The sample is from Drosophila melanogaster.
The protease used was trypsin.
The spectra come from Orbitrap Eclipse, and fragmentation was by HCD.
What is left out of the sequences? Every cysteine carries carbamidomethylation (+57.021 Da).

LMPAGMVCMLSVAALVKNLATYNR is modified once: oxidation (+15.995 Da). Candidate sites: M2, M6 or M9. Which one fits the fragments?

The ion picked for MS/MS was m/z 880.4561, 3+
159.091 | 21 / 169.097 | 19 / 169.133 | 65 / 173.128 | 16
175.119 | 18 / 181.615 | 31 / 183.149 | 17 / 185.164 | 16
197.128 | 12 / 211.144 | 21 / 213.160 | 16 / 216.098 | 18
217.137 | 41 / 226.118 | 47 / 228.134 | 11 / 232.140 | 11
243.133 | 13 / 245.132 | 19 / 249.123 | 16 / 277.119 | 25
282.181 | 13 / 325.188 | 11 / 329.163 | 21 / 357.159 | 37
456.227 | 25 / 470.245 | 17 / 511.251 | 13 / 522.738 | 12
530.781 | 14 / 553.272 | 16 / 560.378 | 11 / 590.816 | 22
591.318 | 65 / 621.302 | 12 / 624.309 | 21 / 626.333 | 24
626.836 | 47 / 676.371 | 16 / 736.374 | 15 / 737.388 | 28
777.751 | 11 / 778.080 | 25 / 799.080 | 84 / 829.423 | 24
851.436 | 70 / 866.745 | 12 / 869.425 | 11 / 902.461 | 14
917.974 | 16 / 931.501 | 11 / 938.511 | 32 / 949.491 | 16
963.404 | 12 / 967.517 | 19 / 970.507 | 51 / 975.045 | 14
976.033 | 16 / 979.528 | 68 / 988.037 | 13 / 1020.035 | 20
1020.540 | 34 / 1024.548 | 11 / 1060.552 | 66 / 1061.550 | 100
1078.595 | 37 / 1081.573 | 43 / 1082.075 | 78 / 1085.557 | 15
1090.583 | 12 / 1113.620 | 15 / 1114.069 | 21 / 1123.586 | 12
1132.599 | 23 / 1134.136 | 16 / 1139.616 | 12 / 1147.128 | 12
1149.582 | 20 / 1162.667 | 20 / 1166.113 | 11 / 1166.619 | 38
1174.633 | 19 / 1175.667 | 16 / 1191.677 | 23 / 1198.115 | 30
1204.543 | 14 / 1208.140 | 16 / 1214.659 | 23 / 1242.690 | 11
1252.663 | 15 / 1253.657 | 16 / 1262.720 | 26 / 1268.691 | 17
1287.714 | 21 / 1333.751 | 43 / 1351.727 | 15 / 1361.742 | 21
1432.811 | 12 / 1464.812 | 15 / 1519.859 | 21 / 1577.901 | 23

Evidence: y17^2+ at 970.507 and y18^2+ at 1020.035. Fits M9. Does not fit M6. When tested against y17^2+ at 970.507, y20^2+ at 1114.069 and y22^2+ at 1198.115, the placement at M9 holds and the placement at M2 does not. The site of modification is M9; the peptide is LMPAGMVCM[Oxidation]LSVAALVKNLATYNR.

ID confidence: 99%
What each peak is: y1 = 175.12, a2 = 217.14, int(PAG) = 226.12, b2 = 245.13, int(MPAG) = 357.16, int(PAGMV) = 456.23, b5 = 470.25, y4 = 553.27, y5 = 624.31, y6 = 737.39, y22^3+ = 799.08, y7 = 851.44, y17-CH4SO^2+ = 938.51, y17^2+ = 970.51, y8 = 979.53, y18-CH4SO^2+ = 988.04, y18^2+ = 1020.04, y18^2+ M+1 = 1020.54, y9 = 1078.60, y20-CH4SO^2+ = 1082.08, y19^2+ = 1085.56, y20^2+ = 1114.07, y21^2+ = 1149.58, y22-CH4SO^2+ = 1166.11, y10 = 1191.68, y22^2+ = 1198.12, y11 = 1262.72, y12 = 1333.75, y13 = 1432.81, y14 = 1519.86